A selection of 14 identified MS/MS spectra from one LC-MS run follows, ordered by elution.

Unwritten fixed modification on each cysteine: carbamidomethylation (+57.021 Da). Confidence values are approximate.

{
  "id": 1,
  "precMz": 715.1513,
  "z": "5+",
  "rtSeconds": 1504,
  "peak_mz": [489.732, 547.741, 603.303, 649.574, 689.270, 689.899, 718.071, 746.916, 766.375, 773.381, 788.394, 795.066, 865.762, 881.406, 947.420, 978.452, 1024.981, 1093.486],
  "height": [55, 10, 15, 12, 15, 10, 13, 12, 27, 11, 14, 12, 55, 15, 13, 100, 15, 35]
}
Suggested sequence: LNVKPSKPSKPSDNGEGGDKEQSVDPDYNLNDK [90%]
Backbone bonds with an ion: 8 of 32
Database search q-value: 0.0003
Residues whose order the peaks leave open: L1-D13, G15-E16, G17-V24, N29-K33
Fragment annotation:
m/z 978.452: y8
m/z 489.732: y8(2+)
m/z 1093.486: y9
m/z 766.375: y6
m/z 881.406: y7
m/z 603.303: y5
m/z 947.420: y17(2+)
m/z 746.916: b14(2+)
m/z 689.899: b13(2+)

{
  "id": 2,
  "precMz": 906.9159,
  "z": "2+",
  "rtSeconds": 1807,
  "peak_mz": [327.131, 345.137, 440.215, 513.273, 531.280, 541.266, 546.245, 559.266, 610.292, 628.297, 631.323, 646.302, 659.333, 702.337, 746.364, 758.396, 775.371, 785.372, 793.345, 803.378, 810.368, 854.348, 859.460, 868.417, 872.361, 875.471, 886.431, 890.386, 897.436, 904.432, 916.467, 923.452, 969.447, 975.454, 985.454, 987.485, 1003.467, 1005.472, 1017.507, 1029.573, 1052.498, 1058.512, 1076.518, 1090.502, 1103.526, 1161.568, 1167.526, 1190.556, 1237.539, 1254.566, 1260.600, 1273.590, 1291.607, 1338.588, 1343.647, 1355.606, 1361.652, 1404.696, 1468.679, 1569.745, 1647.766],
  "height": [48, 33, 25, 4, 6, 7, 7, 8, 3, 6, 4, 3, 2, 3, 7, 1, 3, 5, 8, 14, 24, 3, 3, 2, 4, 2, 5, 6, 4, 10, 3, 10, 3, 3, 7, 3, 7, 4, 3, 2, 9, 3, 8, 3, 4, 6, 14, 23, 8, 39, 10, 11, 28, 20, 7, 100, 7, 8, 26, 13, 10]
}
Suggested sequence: DQTITSDEIKETTANM(+15.99) [99%]
Backbone bonds with an ion: 11 of 15
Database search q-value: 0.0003
Residues whose order the peaks leave open: D1-Q2, K10-E11, T13-N15
Fragment annotation:
m/z 1355.606: y12
m/z 327.131: b3-18
m/z 1254.566: y11
m/z 345.137: b3
m/z 1291.607: y12-64
m/z 1468.679: y13
m/z 440.215: b4-18
m/z 810.368: y7
m/z 1190.556: y11-64
m/z 1338.588: y12-17
m/z 1167.526: y10
m/z 1569.745: y14
m/z 923.452: y8
m/z 1647.766: b15
m/z 1260.600: b11
m/z 1052.498: y9
m/z 1404.696: y13-64
m/z 1237.539: y11-17
m/z 559.266: b5
m/z 793.345: y7-17
m/z 1343.647: b12-18
m/z 1003.467: b9
m/z 1361.652: b12
m/z 541.266: b5-18
m/z 985.454: b9-18
m/z 531.280: a5
m/z 890.386: b8
m/z 628.297: b6-18
m/z 785.372: y14(2+)
m/z 872.361: b8-18
m/z 1103.526: y10-64
m/z 646.302: b6
m/z 859.460: y8-64

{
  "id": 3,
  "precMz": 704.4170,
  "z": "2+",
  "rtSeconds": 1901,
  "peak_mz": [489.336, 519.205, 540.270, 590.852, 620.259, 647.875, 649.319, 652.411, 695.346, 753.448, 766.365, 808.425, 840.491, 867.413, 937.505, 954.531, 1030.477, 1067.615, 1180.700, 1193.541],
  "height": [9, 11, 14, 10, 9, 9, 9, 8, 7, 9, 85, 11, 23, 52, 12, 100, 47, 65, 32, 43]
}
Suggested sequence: LNLINSTYKTLK [99%]
Backbone bonds with an ion: 8 of 11
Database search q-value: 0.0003
Residues whose order the peaks leave open: K9-K12
Fragment annotation:
m/z 954.531: y8
m/z 1067.615: y9
m/z 1180.700: y10
m/z 840.491: y7
m/z 937.505: y8-17
m/z 590.852: y10(2+)
m/z 753.448: y6
m/z 647.875: y11(2+)
m/z 489.336: y4
m/z 652.411: y5

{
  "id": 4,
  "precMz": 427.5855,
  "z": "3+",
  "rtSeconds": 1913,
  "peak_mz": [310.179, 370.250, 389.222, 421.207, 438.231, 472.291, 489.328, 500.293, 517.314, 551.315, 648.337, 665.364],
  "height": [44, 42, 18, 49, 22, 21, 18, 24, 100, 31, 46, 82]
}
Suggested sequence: KLQFVNLQYK [99%]
Backbone bonds with an ion: 6 of 9
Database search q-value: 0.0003
Residues whose order the peaks leave open: K1-Q3, Y9-K10
Fragment annotation:
m/z 517.314: b4
m/z 665.364: y5
m/z 421.207: y3-17
m/z 648.337: y5-17
m/z 310.179: y2
m/z 370.250: b3
m/z 551.315: y4
m/z 500.293: b4-17
m/z 438.231: y3
m/z 389.222: int LQF

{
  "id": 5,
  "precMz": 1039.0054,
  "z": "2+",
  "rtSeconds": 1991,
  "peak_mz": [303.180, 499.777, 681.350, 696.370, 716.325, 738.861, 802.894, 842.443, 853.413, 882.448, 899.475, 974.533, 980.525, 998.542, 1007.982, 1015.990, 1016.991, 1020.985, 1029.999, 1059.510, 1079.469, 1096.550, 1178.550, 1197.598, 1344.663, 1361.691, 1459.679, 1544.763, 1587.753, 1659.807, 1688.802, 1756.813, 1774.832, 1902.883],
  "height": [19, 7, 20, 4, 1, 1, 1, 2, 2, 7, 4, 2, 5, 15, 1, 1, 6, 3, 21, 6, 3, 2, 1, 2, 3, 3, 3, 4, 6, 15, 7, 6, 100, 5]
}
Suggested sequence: GSNITGADFTDVPLRDDQR [99%]
Backbone bonds with an ion: 10 of 18
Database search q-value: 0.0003
Residues whose order the peaks leave open: G1-I4, G6-A7, F9-D11, P13-R15
Fragment annotation:
m/z 1774.832: b17
m/z 1029.999: parent-18(2+)
m/z 681.350: y11(2+)
m/z 303.180: y2
m/z 1659.807: b16
m/z 998.542: y8
m/z 1688.802: y15-17
m/z 882.448: y7-17
m/z 1756.813: b17-18
m/z 1587.753: y14-17
m/z 1902.883: b18
m/z 980.525: y8-18
m/z 1544.763: b15
m/z 899.475: y7
m/z 1079.469: b11
m/z 1459.679: y12-17
m/z 1361.691: y11
m/z 1344.663: y11-17
m/z 1197.598: y10-17
m/z 853.413: y15(2+)
m/z 1096.550: y9-17
m/z 1178.550: b12
m/z 716.325: b8
m/z 802.894: y14(2+)
m/z 738.861: y12(2+)

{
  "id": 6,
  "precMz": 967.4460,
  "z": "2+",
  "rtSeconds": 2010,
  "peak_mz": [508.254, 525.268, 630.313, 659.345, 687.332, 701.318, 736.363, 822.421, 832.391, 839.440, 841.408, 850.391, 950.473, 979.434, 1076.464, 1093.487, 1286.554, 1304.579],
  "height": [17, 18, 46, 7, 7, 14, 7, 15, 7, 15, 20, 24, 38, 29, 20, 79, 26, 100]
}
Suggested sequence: VSGLESGGYENPNPAQVES [90%]
Backbone bonds with an ion: 6 of 18
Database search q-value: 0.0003
Residues whose order the peaks leave open: V1-G7, P12-N13, P14-S19
Fragment annotation:
m/z 1304.579: b13
m/z 1093.487: b11
m/z 630.313: b7
m/z 979.434: b10
m/z 1286.554: b13-18
m/z 850.391: b9
m/z 841.408: y8
m/z 1076.464: b11-17
m/z 525.268: int PAQVE
m/z 508.254: int PNPAQ
m/z 687.332: b8
m/z 832.391: b9-18

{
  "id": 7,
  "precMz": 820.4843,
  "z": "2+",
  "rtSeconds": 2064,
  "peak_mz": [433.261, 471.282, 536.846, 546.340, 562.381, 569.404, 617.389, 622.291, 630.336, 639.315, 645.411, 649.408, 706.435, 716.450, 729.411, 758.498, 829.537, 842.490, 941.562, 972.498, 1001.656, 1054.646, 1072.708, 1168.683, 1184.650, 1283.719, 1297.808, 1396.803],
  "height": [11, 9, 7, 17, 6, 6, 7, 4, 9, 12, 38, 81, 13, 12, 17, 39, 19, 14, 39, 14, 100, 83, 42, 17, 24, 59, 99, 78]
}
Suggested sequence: DINPQAPVHVLVIPK [99%]
Backbone bonds with an ion: 9 of 14
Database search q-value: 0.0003
Residues whose order the peaks leave open: D1-I2, P4-Q5, P7-H9, P14-K15
Fragment annotation:
m/z 1001.656: y9
m/z 1297.808: y12
m/z 649.408: y12(2+)
m/z 1396.803: b13
m/z 1283.719: b12
m/z 645.411: int PVHVLV
m/z 1184.650: b11
m/z 546.340: int PVHVL
m/z 972.498: b9
m/z 706.435: y13(2+)
m/z 639.315: b6
m/z 433.261: int PVHV
m/z 630.336: int PQAPVH
m/z 536.846: y10(2+)
m/z 569.404: y5
m/z 622.291: b6-17

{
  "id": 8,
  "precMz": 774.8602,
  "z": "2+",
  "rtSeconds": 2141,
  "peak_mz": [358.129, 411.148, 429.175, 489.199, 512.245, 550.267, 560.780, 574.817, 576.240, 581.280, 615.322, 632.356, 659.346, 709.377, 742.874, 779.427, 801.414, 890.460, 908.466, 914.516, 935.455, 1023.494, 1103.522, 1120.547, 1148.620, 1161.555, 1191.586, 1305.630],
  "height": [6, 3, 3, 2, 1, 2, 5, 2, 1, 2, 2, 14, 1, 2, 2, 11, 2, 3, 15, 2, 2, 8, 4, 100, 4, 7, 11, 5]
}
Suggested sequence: ENNAPDEFPNFVR [99%]
Backbone bonds with an ion: 7 of 12
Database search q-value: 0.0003
Residues whose order the peaks leave open: E1-N2, P9-R13
Fragment annotation:
m/z 1120.547: y9
m/z 908.466: y7
m/z 632.356: y5
m/z 779.427: y6
m/z 1191.586: y10
m/z 1023.494: y8
m/z 560.780: y9(2+)
m/z 1305.630: y11
m/z 1103.522: y9-17
m/z 890.460: y7-18
m/z 429.175: b4
m/z 489.199: int PDEF
m/z 615.322: y5-17
m/z 512.245: y8(2+)

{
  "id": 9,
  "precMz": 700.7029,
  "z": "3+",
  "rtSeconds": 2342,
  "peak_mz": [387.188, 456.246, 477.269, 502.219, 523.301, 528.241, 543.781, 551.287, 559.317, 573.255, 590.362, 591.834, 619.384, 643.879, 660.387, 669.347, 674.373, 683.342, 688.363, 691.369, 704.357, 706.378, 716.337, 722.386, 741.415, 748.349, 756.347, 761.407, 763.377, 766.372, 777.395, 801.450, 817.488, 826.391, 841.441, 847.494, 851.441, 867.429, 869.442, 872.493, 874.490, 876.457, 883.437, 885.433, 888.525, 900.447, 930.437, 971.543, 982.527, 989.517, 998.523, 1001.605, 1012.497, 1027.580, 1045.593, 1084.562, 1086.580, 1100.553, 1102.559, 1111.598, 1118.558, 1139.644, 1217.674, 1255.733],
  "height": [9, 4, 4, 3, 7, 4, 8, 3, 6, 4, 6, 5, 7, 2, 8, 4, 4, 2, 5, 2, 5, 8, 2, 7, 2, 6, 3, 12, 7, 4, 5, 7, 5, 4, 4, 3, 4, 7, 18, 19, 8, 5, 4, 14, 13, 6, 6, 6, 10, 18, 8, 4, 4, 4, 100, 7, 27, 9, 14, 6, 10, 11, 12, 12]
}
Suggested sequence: (+42.01)-SSAVDATGNPIPTSAVLTASAK [90%]
Backbone bonds with an ion: 7 of 21
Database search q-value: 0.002
Residues whose order the peaks leave open: S1-V4, T7-N9, P10-I11, P12-T13, S14-L17, T18-K22
Fragment annotation:
m/z 1045.593: y11
m/z 1255.733: y13
m/z 387.188: b4
m/z 523.301: y11(2+)
m/z 573.255: b6
m/z 477.269: y5
m/z 1027.580: y11-18
m/z 456.246: int PTSAV
m/z 502.219: b5
m/z 847.494: y9

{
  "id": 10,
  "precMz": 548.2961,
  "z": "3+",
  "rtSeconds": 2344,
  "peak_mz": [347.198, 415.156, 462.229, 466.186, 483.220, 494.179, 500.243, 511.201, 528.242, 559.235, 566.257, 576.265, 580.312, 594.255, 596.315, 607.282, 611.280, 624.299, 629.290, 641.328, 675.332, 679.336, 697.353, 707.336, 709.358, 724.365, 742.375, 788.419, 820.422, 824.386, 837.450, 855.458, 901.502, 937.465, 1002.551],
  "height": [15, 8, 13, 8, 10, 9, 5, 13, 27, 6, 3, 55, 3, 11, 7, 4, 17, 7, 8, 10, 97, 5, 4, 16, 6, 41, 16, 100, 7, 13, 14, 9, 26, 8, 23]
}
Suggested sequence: IGNNEITILVNDAEK [99%]
Backbone bonds with an ion: 7 of 14
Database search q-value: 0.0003
Residues whose order the peaks leave open: I1-E5, N11-D12, A13-K15
Fragment annotation:
m/z 788.419: y7
m/z 675.332: y6
m/z 576.265: y5
m/z 724.365: b7-18
m/z 528.242: b5
m/z 901.502: y8
m/z 1002.551: y9
m/z 742.375: b7
m/z 347.198: y3
m/z 837.450: b8-18
m/z 641.328: b6
m/z 855.458: b8
m/z 415.156: int GNNE
m/z 624.299: b6-17
m/z 559.235: y5-17

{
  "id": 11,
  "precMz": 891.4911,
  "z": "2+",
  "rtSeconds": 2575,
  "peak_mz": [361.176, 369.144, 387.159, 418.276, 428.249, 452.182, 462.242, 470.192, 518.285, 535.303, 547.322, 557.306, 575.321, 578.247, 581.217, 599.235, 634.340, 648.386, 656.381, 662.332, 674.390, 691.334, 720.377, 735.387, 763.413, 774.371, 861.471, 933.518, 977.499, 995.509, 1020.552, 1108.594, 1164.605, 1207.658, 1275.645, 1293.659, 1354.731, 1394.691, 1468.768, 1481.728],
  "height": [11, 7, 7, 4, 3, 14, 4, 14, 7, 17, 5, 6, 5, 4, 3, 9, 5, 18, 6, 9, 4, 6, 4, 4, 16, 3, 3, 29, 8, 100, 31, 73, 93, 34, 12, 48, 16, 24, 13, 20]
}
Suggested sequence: LTVNFVLPYTSELTGK [90%]
Backbone bonds with an ion: 7 of 15
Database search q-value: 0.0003
Residues whose order the peaks leave open: L1-V3, P8-Y9, S11-K16
Fragment annotation:
m/z 995.509: y9
m/z 1108.594: y10
m/z 1207.658: y11
m/z 1354.731: y12
m/z 1468.768: y13
m/z 977.499: y9-18
m/z 691.334: int PYTSEL
m/z 557.306: b5-18
m/z 656.381: b6-18
m/z 547.322: a5
m/z 575.321: b5
m/z 634.340: y6
m/z 578.247: int PYTSE
m/z 674.390: b6
m/z 735.387: y7
m/z 428.249: b4

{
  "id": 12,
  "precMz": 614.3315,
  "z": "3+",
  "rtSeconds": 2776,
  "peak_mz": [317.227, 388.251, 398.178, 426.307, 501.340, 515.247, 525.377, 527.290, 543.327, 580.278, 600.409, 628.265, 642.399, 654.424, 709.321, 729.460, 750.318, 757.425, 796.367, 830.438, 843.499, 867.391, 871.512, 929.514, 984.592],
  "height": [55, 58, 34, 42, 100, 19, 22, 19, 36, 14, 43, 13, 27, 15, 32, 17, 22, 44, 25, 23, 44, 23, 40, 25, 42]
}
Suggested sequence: YYAETVSALNEVLAKLG [90%]
Backbone bonds with an ion: 7 of 16
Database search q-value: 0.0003
Residues whose order the peaks leave open: Y1-A3, E4-T5, V6-L9, A14-G17
Fragment annotation:
m/z 501.340: y5
m/z 388.251: y4
m/z 843.499: y8
m/z 600.409: y6
m/z 426.307: int LAKL
m/z 398.178: b3
m/z 709.321: b6-18
m/z 796.367: b7-18
m/z 867.391: b8-18
m/z 830.438: y16-18(2+)
m/z 729.460: y7
m/z 628.265: b5

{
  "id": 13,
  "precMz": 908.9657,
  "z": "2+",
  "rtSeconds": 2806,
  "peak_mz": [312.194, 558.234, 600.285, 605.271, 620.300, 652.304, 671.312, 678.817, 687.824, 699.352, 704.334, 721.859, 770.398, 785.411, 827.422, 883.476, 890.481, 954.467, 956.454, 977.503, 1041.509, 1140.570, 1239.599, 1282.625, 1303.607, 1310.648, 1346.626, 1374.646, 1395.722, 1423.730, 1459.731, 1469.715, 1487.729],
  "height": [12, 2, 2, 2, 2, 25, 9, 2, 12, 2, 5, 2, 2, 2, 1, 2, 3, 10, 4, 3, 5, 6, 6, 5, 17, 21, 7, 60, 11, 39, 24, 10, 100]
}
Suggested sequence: M(+15.99)SLEQVLHSFDALPLT [90%]
Backbone bonds with an ion: 7 of 15
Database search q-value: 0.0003
Residues whose order the peaks leave open: M1-Q5, L7-H8, F10-D11, P14-T16
Fragment annotation:
m/z 1487.729: b13
m/z 1374.646: b12
m/z 1423.730: b13-64
m/z 652.304: b11(2+)
m/z 1459.731: a13
m/z 1310.648: b12-64
m/z 1303.607: b11
m/z 312.194: y3-18
m/z 687.824: b12(2+)
m/z 954.467: b8
m/z 1469.715: b13-18
m/z 704.334: b6
m/z 1041.509: b9
m/z 890.481: b8-64
m/z 678.817: b12-18(2+)
m/z 605.271: b5

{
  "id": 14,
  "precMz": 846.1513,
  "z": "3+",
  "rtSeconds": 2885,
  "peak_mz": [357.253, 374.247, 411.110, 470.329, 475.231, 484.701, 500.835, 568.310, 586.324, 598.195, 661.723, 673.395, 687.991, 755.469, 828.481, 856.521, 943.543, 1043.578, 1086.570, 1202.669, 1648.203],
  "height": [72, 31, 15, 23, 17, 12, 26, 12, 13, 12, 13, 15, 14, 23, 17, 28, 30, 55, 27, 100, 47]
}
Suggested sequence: FLILGGGSLLTYVSATSTGEVLPIK [90%]
Backbone bonds with an ion: 7 of 24
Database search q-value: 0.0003
Residues whose order the peaks leave open: F1-I3, L4-V13, S14-T16, G19-V21, P23-K25
Fragment annotation:
m/z 1202.669: y12
m/z 357.253: y3
m/z 374.247: b3
m/z 943.543: y9
m/z 856.521: y8
m/z 470.329: y4
m/z 755.469: y7

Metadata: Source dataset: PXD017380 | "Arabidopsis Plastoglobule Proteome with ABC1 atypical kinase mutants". Sample: Arabidopsis thaliana. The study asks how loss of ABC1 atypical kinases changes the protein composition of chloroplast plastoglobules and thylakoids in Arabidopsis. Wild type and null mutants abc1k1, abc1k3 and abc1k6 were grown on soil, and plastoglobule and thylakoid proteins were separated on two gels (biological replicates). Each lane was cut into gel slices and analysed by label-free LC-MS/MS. Thylakoids pelleted from leaf homogenate; plastoglobules released by sonication and floated on sucrose, lyophilized; SDS-PAGE, lanes cut into 7 or 9 slices, in-gel trypsin digestion; label-free nano-LC-MS/MS on Q Exactive. Protease for the digest: trypsin. These spectra were measured on Q Exactive.